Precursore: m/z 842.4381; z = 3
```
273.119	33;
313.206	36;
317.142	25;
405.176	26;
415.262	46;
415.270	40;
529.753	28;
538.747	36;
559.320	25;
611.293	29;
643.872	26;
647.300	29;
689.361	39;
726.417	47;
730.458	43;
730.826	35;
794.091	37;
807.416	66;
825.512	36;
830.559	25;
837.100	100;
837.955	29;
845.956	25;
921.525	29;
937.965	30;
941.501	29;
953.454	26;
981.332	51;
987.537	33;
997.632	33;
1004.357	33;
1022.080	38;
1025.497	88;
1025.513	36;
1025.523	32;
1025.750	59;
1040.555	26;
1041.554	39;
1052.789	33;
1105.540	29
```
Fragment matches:
* 730.458 = y(6)
* 415.270 = y(7) 2+
* 538.747 = b(10) 2+
* 529.753 = b(10)-H2O 2+
* 643.872 = y(12) 2+
* 953.454 = b(18)-H2O 2+
* 1040.555 = y(19) 2+
* 845.956 = y(16) 2+
Peptide matches:
#1 [Acetyl]-SSTQFNKGPSYGLSAEVKNRLLS	0.90
Mods: acetylation on the N-terminus; Chemical formula: C110H177N31O37; Share of listed intensity explained: 17%; Protein's organism: Mus musculus; Residues whose order the peaks leave open: S1-Q4, F5-K7, G8-S10, G12-E16, K18-S23

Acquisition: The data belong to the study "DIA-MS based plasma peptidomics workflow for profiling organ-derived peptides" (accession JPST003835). The sample was prepared from Mus musculus. The sample: material: kidney; extract: endogenous peptide extract. Enzyme field: none; sample not digested. The data come from timsTOF HT.